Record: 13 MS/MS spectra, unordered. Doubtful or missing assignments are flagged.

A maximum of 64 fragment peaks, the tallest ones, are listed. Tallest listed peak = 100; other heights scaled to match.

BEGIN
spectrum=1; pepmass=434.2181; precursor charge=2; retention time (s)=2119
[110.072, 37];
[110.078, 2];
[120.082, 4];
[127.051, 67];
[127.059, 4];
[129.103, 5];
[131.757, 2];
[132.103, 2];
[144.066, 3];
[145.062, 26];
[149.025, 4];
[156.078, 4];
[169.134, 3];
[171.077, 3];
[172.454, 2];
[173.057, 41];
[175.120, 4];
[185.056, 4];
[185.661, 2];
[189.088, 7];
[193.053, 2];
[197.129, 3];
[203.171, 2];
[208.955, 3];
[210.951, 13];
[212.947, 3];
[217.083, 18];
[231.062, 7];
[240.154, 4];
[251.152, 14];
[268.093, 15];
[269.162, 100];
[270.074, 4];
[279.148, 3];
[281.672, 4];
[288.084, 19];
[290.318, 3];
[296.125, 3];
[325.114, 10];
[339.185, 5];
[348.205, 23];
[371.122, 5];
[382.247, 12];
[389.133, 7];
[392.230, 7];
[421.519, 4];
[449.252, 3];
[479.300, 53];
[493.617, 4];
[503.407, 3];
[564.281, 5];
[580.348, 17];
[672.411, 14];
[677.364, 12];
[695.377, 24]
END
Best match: GDDTPLHL [99%]
Explained intensity: 68%
Source protein: Scaffold protein ILK (ILK, Q13418)
Residues: 66-73
Measured neutral mass: 866.422 Da
Annotated peaks:
mz,ion
110.07,imm. H
132.10,y_1
145.06,a_2
173.06,b_2
189.09,int. DT-CO
217.08,int. DT
231.06,int. DD
240.15,y_4^2
251.15,y_2-H2O
269.16,y_2
270.07,b_3-H2O
281.67,y_5-H2O^2
288.08,b_3
339.19,y_6-H2O^2
348.21,int. PLH
371.12,b_4-H2O
382.25,y_3
389.13,b_4
449.25,int. TPLH
479.30,y_4
580.35,y_5
677.36,y_6-H2O
695.38,y_6

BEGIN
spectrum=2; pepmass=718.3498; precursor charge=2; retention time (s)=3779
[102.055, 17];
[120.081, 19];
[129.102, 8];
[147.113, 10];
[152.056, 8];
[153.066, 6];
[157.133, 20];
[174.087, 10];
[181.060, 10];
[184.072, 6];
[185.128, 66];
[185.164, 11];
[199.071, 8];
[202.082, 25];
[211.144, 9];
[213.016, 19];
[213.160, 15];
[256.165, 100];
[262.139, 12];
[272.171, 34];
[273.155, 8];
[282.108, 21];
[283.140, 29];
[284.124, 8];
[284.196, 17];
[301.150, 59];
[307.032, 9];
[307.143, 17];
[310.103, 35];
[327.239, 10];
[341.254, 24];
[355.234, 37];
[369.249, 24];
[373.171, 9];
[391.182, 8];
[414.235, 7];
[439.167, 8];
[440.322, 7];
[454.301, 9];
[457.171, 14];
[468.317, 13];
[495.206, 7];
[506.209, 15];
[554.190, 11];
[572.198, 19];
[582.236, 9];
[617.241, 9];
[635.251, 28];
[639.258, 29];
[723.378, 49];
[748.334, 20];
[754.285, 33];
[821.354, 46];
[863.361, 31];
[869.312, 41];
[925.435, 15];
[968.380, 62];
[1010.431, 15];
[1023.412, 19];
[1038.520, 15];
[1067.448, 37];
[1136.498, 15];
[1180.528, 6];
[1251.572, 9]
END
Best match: IAALVVDN[Deamidated]GSGMC[Carbamidomethyl]K [99%]
Explained intensity: 46%
Source protein: Actin, cytoplasmic 1 (ACTB, P60709)
Residues: 5-18
Measured neutral mass: 1434.685 Da
Annotated peaks:
mz,ion
129.10,y_1-H2O
147.11,y_1
157.13,a_2
184.07,int. GSG-H2O
185.13,b_2
202.08,int. GSG
256.17,b_3
284.20,int. ALV
307.14,y_2
341.25,a_4
355.23,int. AALV
369.25,b_4
440.32,a_5
468.32,b_5
495.21,y_4
582.24,y_5
639.26,y_6
754.29,y_7
869.31,y_8
968.38,y_9
1067.45,y_10
1180.53,y_11
1251.57,y_12

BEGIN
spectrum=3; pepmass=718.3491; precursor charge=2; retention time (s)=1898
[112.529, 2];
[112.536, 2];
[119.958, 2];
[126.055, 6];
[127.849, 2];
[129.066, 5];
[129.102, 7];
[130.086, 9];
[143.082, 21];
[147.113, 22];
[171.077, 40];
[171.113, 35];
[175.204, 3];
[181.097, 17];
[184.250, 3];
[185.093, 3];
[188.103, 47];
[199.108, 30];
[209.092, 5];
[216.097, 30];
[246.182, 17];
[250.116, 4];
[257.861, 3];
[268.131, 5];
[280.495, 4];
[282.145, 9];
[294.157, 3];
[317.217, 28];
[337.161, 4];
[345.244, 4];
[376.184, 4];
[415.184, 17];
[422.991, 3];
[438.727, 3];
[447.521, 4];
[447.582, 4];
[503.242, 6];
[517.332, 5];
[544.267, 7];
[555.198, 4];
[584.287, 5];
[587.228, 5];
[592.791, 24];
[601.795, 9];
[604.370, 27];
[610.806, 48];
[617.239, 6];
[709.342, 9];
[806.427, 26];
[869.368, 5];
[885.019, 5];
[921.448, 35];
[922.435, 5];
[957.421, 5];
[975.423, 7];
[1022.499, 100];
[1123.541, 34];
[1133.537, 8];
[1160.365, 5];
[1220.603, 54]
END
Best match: NTPTTDSDSSIAVK [99%]
Explained intensity: 73%
Source protein: Protein kintoun (DNAAF2, Q9NVR5)
Residues: 702-715
Measured neutral mass: 1434.684 Da
Annotated peaks:
mz,ion
129.10,y_1-H2O
130.09,y_1-NH3
147.11,y_1
171.11,int. AV
181.10,int. TP-H2O
188.10,a_2
199.11,int. TP
216.10,b_2
246.18,y_2
317.22,y_3
415.18,int. PTTD
503.24,y_10-NH3^2
517.33,y_5
601.80,y_12-H2O^2
604.37,y_6
610.81,y_12^2
617.24,int. PTTDSD
709.34,precursor-H2O^2
806.43,y_8
921.45,y_9
1022.50,y_10
1123.54,y_11
1220.60,y_12

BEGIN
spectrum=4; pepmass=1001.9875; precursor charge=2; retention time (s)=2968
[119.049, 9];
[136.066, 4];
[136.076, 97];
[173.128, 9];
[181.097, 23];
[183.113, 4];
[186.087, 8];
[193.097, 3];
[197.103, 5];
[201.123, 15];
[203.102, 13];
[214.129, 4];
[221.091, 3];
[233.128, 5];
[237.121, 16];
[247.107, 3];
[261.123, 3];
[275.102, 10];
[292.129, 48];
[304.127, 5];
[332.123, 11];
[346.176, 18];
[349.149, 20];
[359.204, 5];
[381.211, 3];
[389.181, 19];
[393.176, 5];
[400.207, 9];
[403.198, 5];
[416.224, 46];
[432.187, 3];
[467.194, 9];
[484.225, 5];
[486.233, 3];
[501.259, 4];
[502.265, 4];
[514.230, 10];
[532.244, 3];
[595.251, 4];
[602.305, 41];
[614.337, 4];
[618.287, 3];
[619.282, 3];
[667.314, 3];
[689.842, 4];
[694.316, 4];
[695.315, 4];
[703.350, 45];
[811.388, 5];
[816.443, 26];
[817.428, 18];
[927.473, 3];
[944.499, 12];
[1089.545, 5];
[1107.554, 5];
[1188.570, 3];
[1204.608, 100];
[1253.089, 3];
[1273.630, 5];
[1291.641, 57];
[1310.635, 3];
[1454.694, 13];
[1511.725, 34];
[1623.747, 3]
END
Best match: VTYQGYSPYQLTWGRPS [99%]
Explained intensity: 80%
Source protein: NF-kappa-B inhibitor alpha (NFKBIA, P25963)
Residues: 246-262
Measured neutral mass: 2001.960 Da
Annotated peaks:
mz,ion
136.08,imm. Y
173.13,a_2
183.11,b_2-H2O
186.09,int. QG
193.10,int. GY-CO
201.12,b_2
203.10,y_2
214.13,int. GR
221.09,int. GY
233.13,int. PY-CO
261.12,int. PY
292.13,int. YQ
346.18,b_3-H2O
349.15,int. YQG
359.20,y_3
389.18,int. PYQ
393.18,int. TYQ
400.21,int. WGR
416.22,y_4
501.26,int. TWGR
502.27,int. PYQL
532.24,b_5-NH3
602.31,y_5
694.32,b_6-H2O
703.35,y_6
811.39,y_14-H2O^2
816.44,y_7
927.47,y_8-NH3
944.50,y_8
1089.55,y_9-H2O
1107.55,y_9
1204.61,y_10
1273.63,y_11-H2O
1291.64,y_11
1454.69,y_12
1511.73,y_13

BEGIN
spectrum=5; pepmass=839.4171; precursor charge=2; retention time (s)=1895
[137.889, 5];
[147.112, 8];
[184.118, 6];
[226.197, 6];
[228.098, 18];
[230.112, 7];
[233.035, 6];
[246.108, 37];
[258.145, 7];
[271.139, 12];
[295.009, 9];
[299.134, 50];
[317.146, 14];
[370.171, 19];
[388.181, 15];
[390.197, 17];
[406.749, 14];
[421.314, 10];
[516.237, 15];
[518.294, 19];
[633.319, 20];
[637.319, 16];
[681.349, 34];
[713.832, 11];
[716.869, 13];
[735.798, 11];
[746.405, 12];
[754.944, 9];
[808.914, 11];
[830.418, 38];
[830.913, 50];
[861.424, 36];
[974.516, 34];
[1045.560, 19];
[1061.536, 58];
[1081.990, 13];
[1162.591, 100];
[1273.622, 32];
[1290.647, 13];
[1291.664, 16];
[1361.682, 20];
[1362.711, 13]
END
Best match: SGTAAQTSLDIDKNEK [99%]
Explained intensity: 82%
Source protein: BRCA1-A complex subunit RAP80 (UIMC1, Q96RL1)
Residues: 547-562
Measured neutral mass: 1676.820 Da
Annotated peaks:
mz,ion
147.11,y_1
228.10,b_3-H2O
230.11,int. QT
246.11,b_3
258.15,y_2-H2O
271.14,int. AAQ
299.13,b_4-H2O
317.15,b_4
370.17,b_5-H2O
388.18,b_5
390.20,y_3
516.24,b_6
518.29,y_4
633.32,y_5
637.32,y_11-NH3^2
681.35,y_12^2
716.87,y_13^2
746.41,y_6
830.42,precursor-H2O^2
830.91,precursor-NH3^2
861.42,y_7
974.52,y_8
1061.54,y_9
1162.59,y_10
1273.62,y_11-NH3
1290.65,y_11
1361.68,y_12

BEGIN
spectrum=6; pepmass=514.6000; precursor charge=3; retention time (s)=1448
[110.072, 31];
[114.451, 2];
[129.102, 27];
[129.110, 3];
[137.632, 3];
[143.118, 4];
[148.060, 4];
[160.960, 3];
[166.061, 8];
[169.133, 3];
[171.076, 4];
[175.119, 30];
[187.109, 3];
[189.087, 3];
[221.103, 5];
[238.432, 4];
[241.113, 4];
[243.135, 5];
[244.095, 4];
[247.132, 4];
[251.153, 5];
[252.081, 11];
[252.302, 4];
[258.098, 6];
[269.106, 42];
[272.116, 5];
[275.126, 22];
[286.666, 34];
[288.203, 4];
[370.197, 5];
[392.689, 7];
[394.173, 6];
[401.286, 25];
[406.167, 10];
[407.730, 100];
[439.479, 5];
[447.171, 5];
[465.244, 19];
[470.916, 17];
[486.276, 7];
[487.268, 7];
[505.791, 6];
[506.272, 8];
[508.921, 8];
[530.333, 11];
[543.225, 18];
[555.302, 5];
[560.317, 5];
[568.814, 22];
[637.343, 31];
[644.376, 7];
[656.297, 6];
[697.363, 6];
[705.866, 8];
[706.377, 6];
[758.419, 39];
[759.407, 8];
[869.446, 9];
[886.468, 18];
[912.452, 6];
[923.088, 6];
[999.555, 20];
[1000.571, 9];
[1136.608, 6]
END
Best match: MHHHLQNNELLR [99%]
Explained intensity: 55%
Source protein: Interferon-related developmental regulator 2 (IFRD2, Q12894)
Residues: 379-390
Measured neutral mass: 1540.778 Da
Annotated peaks:
mz,ion
110.07,imm. H
175.12,y_1
241.11,a_2
243.14,int. EL
244.10,int. NE
247.13,int. HH-CO
251.15,int. HL
269.11,b_2
272.12,b_4^2
275.13,int. HH
288.20,y_2
392.69,b_6^2
401.29,y_3
406.17,b_3
470.92,y_11^3
508.92,precursor-NH3^3
530.33,y_4
543.23,b_4
568.81,y_9^2
637.34,y_10^2
644.38,y_5
656.30,b_5
697.36,y_11-NH3^2
705.87,y_11^2
758.42,y_6
869.45,y_7-NH3
886.47,y_7
999.56,y_8
1136.61,y_9

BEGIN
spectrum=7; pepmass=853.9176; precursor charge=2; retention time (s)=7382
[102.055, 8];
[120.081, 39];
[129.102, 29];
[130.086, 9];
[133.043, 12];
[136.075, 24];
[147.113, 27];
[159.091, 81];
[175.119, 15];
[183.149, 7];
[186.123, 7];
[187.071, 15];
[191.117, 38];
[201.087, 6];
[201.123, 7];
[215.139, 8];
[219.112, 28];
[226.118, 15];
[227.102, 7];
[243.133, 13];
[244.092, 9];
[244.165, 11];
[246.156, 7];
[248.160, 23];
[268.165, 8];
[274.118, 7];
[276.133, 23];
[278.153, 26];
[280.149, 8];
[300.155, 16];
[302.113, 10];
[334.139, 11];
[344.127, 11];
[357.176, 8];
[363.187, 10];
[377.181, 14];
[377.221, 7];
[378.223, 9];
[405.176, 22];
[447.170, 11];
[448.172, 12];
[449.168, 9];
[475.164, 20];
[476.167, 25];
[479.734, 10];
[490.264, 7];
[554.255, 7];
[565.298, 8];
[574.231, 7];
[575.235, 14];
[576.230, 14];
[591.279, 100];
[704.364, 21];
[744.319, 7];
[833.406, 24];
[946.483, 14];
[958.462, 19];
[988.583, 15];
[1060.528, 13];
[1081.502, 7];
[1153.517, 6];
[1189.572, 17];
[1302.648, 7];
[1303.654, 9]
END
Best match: AFGEIENIELPMDTK [99%]
Explained intensity: 55%
Source protein: Heterogeneous nuclear ribonucleoprotein D-like (HNRNPDL, O14979)
Residues: 255-269
Measured neutral mass: 1705.821 Da
Annotated peaks:
mz,ion
102.06,imm. E
120.08,imm. F
129.10,y_1-H2O
130.09,y_1-NH3
147.11,y_1
187.07,int. GE
191.12,a_2
215.14,int. EI-CO
219.11,b_2
243.13,int. EI
244.09,int. EN
248.16,y_2
276.13,b_3
300.16,int. GEI
334.14,int. FGE
344.13,int. PMD
357.18,int. IEN
363.19,y_3
377.18,a_4
405.18,b_4
591.28,y_5
704.36,y_6
744.32,b_7-NH3
833.41,y_7
946.48,y_8
1060.53,y_9
1189.57,y_10
1302.65,y_11
1303.65,y_11 13C

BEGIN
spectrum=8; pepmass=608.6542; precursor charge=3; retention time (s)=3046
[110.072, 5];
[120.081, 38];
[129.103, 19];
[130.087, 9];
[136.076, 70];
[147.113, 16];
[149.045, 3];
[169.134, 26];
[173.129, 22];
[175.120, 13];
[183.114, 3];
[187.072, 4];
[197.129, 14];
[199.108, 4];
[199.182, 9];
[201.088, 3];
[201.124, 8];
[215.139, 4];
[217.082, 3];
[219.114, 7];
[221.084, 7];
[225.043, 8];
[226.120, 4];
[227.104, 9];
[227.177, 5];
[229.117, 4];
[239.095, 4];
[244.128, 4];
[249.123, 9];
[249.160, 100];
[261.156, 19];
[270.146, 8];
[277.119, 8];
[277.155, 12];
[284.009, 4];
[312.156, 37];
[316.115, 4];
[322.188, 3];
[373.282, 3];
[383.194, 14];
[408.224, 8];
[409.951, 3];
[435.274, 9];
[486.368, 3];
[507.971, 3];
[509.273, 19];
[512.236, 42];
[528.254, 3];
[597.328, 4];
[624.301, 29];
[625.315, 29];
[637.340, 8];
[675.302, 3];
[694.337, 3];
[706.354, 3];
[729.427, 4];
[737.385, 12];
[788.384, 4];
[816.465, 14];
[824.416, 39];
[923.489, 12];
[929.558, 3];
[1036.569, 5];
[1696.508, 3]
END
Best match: YIPVDAEIVSIDTFNK [99%]
Explained intensity: 75%
Source protein: KICSTOR complex protein kaptin (KPTN, Q9Y664)
Residues: 73-88
Measured neutral mass: 1822.941 Da
Annotated peaks:
mz,ion
120.08,imm. F
129.10,y_1-H2O
130.09,y_1-NH3
136.08,imm. Y
147.11,y_1
169.13,int. PV-CO
173.13,int. SI-CO
183.11,int. SI-H2O
187.07,int. DA
197.13,int. PV
201.09,int. AE
201.12,int. SI
217.08,int. DT
229.12,int. ID
244.13,y_2-NH3
249.12,int. TF
249.16,a_2
261.16,y_2
277.16,b_2
312.16,int. PVD
316.12,int. DAE
383.19,int. PVDA
408.22,y_3
509.27,y_4
512.24,int. PVDAE
624.30,y_5
737.39,y_6
788.38,b_7
824.42,y_7
923.49,y_8
1036.57,y_9

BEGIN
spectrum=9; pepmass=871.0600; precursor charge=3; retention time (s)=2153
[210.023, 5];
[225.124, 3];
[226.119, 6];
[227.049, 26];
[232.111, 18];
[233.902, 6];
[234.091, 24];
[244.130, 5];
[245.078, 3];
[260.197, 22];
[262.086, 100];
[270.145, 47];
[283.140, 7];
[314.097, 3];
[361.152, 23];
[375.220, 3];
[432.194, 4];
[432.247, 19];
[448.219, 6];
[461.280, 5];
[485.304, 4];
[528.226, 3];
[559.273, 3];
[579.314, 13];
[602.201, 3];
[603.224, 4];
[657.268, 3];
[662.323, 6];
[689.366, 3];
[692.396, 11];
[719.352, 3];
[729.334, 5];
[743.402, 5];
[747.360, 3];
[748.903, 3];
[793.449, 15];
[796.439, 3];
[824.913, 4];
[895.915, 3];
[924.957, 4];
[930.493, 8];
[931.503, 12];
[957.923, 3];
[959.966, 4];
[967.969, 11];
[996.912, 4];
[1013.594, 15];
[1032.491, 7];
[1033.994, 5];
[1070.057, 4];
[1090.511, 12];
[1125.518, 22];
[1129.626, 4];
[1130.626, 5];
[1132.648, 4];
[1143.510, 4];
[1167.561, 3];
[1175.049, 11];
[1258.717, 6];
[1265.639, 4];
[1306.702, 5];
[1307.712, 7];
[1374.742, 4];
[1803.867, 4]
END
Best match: TC[Carbamidomethyl]VADESAENC[Carbamidomethyl]DKSLHTLFGDKL via the M+1 peak [75%] / TC[Carbamidomethyl]VADESAEN[Deamidated]C[Carbamidomethyl]DKSLHTLFGDKL [10%]
A deamidated peptide is hard to tell from a heavier isotope of the unmodified one.
Source protein: Albumin (ALB, P02768)
Residues: 76-98
Measured neutral mass: 2610.158 Da (M+1 peak)
Annotated peaks, taking the likeliest candidate:
mz,ion
234.09,a_2
244.13,int. DK
245.08,int. DE
260.20,y_2
262.09,b_2
361.15,b_3
375.22,y_3
432.19,b_4
432.25,y_4
448.22,int. FGDK
579.31,y_5
692.40,y_6
793.45,y_7
930.49,y_8
931.50,y_8 13C
967.97,y_17^2
1032.49,y_18^2
1125.52,y_20^2
1130.63,y_10
1175.05,y_21^2
1258.72,y_11

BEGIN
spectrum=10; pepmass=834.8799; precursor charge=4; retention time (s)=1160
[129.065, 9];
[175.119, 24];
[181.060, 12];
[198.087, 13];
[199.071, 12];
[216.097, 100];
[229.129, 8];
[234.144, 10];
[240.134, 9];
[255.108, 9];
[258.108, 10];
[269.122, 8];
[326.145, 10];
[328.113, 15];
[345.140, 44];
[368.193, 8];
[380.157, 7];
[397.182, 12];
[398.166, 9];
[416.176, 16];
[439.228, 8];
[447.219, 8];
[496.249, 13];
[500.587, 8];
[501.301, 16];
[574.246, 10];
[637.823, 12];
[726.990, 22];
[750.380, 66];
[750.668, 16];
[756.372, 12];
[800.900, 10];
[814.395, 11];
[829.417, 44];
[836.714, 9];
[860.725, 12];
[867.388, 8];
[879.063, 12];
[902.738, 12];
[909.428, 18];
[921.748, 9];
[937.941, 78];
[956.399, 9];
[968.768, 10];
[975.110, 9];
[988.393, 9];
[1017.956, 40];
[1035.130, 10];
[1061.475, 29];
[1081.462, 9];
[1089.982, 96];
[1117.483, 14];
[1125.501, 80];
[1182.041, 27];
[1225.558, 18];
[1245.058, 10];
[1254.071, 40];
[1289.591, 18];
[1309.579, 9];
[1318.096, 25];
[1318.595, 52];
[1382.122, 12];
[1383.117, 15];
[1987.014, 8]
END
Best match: SQEAGTGAGAGSLAGSC[Carbamidomethyl]GC[Carbamidomethyl]GTPQRPGAHGSSAAAHR [99%]
Explained intensity: 81%
Source protein: Formylglycine-generating enzyme (SUMF1, Q8NBK3)
Residues: 34-69
Measured neutral mass: 3335.490 Da
Annotated peaks:
mz,ion
129.07,int. AG
175.12,y_1
198.09,b_2-H2O
199.07,b_2-NH3
216.10,b_2
258.11,int. QE
328.11,b_3-NH3
345.14,b_3
398.17,b_4-H2O
416.18,b_4
447.22,y_9^2
500.59,y_15^3
574.25,b_6
637.82,y_13^2
726.99,y_22^3
750.38,y_15^2
750.67,y_23^3
756.37,y_8
800.90,y_16^2
829.42,y_17^2
879.06,y_28^3
902.74,y_29^3
909.43,y_18^2
921.75,y_30^3
937.94,y_19^2
956.40,b_12-H2O
1017.96,y_20^2
1061.48,y_21^2
1081.46,y_22-NH3^2
1089.98,y_22^2
1125.50,y_23^2
1182.04,y_24^2
1225.56,y_25^2
1245.06,y_26-H2O^2
1254.07,y_26^2
1289.59,y_27^2
1309.58,y_28-NH3^2
1318.10,y_28^2
1318.60,y_28^2 13C
1382.12,y_30^2

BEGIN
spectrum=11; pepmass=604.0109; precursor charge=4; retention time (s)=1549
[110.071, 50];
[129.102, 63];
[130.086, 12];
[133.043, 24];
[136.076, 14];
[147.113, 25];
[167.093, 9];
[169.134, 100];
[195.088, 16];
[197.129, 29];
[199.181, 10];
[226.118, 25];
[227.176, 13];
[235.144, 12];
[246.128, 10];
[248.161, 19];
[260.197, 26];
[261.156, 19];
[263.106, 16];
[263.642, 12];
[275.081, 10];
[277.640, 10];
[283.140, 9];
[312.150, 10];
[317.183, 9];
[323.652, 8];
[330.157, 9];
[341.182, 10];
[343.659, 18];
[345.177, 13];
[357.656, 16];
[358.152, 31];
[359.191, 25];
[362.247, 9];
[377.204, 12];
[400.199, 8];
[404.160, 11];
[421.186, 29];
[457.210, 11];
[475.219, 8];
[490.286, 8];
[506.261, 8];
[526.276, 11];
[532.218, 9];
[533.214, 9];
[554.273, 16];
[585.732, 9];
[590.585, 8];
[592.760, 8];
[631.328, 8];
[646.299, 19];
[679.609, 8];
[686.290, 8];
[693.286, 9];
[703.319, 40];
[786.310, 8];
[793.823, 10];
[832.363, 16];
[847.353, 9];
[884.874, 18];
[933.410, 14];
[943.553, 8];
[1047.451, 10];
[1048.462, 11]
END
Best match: PVYGHC[Carbamidomethyl]LNC[Carbamidomethyl]QHNTEGPQC[Carbamidomethyl]NK [99%]
Explained intensity: 66%
Source protein: Basement membrane-specific heparan sulfate proteoglycan core protein (HSPG2, P98160)
Residues: 775-794
Measured neutral mass: 2412.014 Da
Annotated peaks:
mz,ion
110.07,imm. H
129.10,y_1-H2O
130.09,y_1-NH3
133.04,imm. C(cam)
136.08,imm. Y
147.11,y_1
167.09,int. GH-CO
169.13,a_2
195.09,int. GH
197.13,b_2
226.12,int. PQ
261.16,y_2
275.08,int. NC[Carbamidomethyl]
277.64,b_5^2
283.14,int. GPQ
323.65,y_5^2
357.66,b_6^2
358.15,int. YGH
404.16,y_3-NH3
421.19,y_3
526.28,a_5
532.22,y_4-NH3
554.27,b_5
592.76,y_10^2
646.30,y_5
686.29,y_6-NH3
703.32,y_6
793.82,y_13^2
832.36,y_7
847.35,b_14-NH3^2
933.41,y_8
1047.45,y_9
1048.46,y_9 13C

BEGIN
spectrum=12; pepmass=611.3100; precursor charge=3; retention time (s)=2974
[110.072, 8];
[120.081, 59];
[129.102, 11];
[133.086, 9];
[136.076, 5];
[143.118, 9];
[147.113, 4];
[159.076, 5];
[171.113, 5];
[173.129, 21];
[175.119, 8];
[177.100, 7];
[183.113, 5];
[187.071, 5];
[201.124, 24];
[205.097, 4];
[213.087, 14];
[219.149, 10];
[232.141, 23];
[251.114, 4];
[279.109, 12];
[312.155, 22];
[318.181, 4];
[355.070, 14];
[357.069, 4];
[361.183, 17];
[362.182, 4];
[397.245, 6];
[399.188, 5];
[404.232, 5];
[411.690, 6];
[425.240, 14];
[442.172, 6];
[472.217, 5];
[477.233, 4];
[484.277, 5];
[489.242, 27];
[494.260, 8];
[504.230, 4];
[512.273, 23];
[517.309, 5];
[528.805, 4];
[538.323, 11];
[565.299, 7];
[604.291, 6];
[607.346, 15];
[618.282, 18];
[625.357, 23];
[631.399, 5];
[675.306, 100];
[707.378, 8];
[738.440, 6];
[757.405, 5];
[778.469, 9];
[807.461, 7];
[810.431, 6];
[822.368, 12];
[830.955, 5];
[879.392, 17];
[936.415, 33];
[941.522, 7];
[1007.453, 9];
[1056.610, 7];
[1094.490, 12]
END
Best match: LSPDVILSAGGFGEQEGR [99%]
Explained intensity: 74%
Source protein: tRNA wybutosine-synthesizing protein 4 (LCMT2, O60294)
Residues: 365-382
Measured neutral mass: 1830.908 Da
Annotated peaks:
mz,ion
120.08,imm. F
159.08,int. SA
173.13,a_2
175.12,y_1
183.11,b_2-H2O
187.07,int. GE
201.12,b_2
205.10,int. GF
213.09,int. PD
232.14,y_2
312.16,int. PDV
361.18,y_3
399.19,int. SPDV
411.69,y_7^2
425.24,int. PDVI
472.22,y_4-NH3
484.28,a_5
489.24,y_4
494.26,b_5-H2O
504.23,y_10^2
512.27,b_5
538.32,int. PDVIL
604.29,y_12^2
607.35,b_6-H2O
618.28,y_5
625.36,b_6
675.31,y_6
738.44,b_7
807.46,b_8-H2O
822.37,y_7
879.39,y_8
936.42,y_9
1007.45,y_10
1094.49,y_11

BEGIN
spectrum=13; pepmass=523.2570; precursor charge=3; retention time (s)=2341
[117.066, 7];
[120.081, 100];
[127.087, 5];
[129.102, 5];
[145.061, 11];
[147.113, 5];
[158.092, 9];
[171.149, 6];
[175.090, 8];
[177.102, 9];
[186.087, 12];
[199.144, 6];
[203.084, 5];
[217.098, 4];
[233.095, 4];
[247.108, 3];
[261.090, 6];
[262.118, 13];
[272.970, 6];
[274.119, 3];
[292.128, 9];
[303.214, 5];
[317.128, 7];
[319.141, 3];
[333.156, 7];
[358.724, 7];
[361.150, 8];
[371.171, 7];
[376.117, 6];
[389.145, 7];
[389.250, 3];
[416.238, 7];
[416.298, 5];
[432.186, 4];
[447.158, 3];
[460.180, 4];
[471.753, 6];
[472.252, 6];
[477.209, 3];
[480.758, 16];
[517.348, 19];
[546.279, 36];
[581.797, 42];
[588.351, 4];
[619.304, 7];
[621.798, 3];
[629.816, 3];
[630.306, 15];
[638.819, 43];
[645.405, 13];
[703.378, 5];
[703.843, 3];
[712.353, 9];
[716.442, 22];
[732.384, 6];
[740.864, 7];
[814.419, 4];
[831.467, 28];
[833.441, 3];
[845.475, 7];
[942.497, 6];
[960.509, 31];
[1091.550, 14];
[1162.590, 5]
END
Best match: SGFNAMEDAQTLRK [99%]
Explained intensity: 85%
Source protein: Annexin A4 (ANXA4, P09525)
Residues: 12-25
Measured neutral mass: 1566.749 Da
Annotated peaks:
mz,ion
117.07,a_2
120.08,imm. F
129.10,y_1-H2O
145.06,b_2
147.11,y_1
158.09,int. NA-CO
175.09,int. AM-CO
186.09,int. NA
203.08,int. AM
233.10,int. ME-CO
261.09,int. ME
262.12,int. FN
274.12,b_3-H2O
292.13,b_3
303.21,y_2
317.13,int. NAM
319.14,int. GFN
333.16,int. FNA
358.72,y_6^2
376.12,int. MED
389.15,b_4-NH3
416.24,y_7^2
416.30,y_3
447.16,int. AMED
460.18,b_5-NH3
471.75,y_8-H2O^2
472.25,y_8-H2O^2 13C
477.21,b_5
480.76,y_8^2
517.35,y_4
546.28,y_9^2
581.80,y_10^2
629.82,y_11-H2O^2
630.31,y_11-NH3^2
638.82,y_11^2
645.41,y_5
703.84,y_12-NH3^2
712.35,y_12^2
716.44,y_6
740.86,y_13^2
831.47,y_7
942.50,y_8-H2O
960.51,y_8
1091.55,y_9
1162.59,y_10

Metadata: The sample comes from Homo sapiens. Tandem mass spectra were obtained by HCD.